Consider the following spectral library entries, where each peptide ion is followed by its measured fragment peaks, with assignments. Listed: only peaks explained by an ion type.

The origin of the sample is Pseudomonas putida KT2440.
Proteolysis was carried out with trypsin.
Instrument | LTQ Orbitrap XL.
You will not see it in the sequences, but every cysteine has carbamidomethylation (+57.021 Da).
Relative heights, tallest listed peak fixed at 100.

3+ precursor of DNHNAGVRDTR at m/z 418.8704
110.072 37.4 <immonium H>
175.120 2.9 <y1+>
276.168 100.0 <y2+>
342.514 47.3 <y9+++>
380.529 6.3 <y10+++>
387.715 11.5 <y7++>
413.196 62.0 <precursor-NH3+++>
444.738 36.9 <y8++>
481.707 10.5 <b9-NH3++>
490.223 2.8 <b9++>
513.266 27.2 <y9++>
Est. probability: 0.99

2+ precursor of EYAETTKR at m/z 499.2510
102.055 11.7 <a1+>
136.076 23.4 <immonium Y>
175.119 27.0 <y1+>
201.087 10.1 <int(AE)>
265.118 79.1 <a2+>
275.102 10.5 <b2-H2O+>
293.114 10.1 <b2+>
308.673 6.0 <y5-H2O++>
317.679 2.8 <y5++>
346.140 10.2 <b3-H2O+>
353.197 29.3 <y6++>
404.261 16.9 <y3+>
434.729 21.2 <y7++>
490.245 100.0 <precursor-H2O++>
505.309 52.4 <y4+>
634.351 38.5 <y5+>
705.386 72.1 <y6+>
Est. probability: 0.99